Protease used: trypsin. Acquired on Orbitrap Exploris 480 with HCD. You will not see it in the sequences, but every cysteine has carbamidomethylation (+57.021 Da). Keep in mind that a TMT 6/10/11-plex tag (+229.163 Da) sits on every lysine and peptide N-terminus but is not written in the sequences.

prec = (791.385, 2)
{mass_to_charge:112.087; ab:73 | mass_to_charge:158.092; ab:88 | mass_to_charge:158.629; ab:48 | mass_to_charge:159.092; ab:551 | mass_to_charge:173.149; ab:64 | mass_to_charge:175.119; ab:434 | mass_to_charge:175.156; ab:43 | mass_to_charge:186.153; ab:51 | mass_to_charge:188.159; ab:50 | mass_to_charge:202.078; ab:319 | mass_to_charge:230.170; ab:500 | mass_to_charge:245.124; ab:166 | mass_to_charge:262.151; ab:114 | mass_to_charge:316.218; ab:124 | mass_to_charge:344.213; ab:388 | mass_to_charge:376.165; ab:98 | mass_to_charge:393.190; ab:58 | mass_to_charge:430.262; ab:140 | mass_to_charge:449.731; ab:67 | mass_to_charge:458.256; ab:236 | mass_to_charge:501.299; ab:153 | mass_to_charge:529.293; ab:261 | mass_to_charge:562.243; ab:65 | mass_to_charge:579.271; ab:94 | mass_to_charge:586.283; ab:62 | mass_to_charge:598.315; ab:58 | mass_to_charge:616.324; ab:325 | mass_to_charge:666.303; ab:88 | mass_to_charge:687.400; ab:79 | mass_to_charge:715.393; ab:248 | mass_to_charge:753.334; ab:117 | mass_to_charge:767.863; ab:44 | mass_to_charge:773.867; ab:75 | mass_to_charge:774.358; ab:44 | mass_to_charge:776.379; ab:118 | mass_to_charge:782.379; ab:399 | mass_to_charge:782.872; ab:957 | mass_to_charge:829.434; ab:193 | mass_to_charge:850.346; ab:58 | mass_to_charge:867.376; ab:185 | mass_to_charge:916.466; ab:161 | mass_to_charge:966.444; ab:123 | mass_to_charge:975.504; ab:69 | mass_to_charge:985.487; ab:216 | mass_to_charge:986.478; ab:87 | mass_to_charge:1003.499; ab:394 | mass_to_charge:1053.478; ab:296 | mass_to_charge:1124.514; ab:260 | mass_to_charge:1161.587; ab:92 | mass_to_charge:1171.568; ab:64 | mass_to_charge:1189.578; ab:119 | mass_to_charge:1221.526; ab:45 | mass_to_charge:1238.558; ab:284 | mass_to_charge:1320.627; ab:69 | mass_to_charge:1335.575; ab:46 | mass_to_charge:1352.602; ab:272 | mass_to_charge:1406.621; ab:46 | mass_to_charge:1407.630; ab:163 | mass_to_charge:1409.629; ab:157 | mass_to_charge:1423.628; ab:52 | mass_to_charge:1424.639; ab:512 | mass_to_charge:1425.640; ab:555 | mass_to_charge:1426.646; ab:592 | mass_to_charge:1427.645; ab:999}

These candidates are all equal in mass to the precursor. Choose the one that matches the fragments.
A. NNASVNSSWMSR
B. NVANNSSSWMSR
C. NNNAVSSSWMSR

Choice A (NNASVNSSWMSR).

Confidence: almost certain, 99%
Annotated peaks:
175.119 y1
262.151 y2
393.190 y3
579.271 y4
666.303 y5
753.334 y6
867.376 y7
966.444 y8
1053.478 y9
1124.514 y10
1238.558 y11
344.213 b1
458.256 b2
529.293 b3
616.324 b4
715.393 b5
829.434 b6
916.466 b7
1003.499 b8
1189.578 b9
1320.627 b10
158.092 y1-NH3
245.124 y2-NH3
376.165 y3-NH3
562.243 y4-NH3
850.346 y7-NH3
1221.526 y11-NH3
598.315 b4-H2O
985.487 b8-H2O
986.478 b8-NH3
1171.568 b9-H2O
316.218 a1
430.262 a2
501.299 a3
687.400 a5
975.504 a8
1161.587 a9
782.379 prec-H2O++
782.872 prec-NH3++
112.087 immonium R-NH3
159.092 immonium W
230.170 intact tag